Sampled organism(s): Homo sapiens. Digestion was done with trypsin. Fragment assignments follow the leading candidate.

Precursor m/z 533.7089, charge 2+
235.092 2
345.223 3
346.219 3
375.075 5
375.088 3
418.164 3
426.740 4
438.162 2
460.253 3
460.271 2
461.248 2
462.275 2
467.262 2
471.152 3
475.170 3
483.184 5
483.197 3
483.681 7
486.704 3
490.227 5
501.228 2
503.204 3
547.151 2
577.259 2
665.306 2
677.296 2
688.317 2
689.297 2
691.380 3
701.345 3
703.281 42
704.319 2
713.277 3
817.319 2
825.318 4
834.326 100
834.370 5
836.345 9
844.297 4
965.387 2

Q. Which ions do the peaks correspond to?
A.
345.223: y3
375.075: internal-MY(+79.97)
460.253: y4
483.184: y7++
703.281: y5
834.326: y6

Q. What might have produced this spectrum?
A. TMMY(+79.97)DGIR
Estimated probability: 99%
Also possible: -

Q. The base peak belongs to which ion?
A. m/z 834.326 = y6; the last 6 residues (MYDGIR), charge 1+.